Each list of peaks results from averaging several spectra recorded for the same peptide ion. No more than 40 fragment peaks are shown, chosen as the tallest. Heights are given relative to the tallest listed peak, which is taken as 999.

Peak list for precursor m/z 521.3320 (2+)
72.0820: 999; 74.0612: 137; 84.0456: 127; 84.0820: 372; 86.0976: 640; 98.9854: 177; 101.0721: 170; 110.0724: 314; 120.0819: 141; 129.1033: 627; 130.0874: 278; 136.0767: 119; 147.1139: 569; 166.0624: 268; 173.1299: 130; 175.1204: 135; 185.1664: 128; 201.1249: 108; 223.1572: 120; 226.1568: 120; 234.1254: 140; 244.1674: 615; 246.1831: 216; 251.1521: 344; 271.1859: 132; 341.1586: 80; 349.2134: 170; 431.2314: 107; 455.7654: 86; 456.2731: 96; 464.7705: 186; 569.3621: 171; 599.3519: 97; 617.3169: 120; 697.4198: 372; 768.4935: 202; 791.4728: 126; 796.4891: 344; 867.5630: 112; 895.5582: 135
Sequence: RIWIQVVK 99%
Molecular formula: C50H84N14O10 | Order not fixed by the main ion series: R1-W3
Explained peaks:
mz,ion
72.0820,imm(V)
86.0976,imm(L/I)
129.1033,y1-H2O
147.1139,y1
84.0820,imm(K-NH3)
697.4198,b5
796.4891,b6
130.0874,y1-NH3
246.1831,y2
768.4935,a6
569.3621,b4
349.2134,b5++
101.0721,imm(Q)
895.5582,b7
84.0456,imm(Q-NH3)
867.5630,a7
456.2731,b3

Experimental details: Source species: Escherichia coli. The fragments were produced by HCD.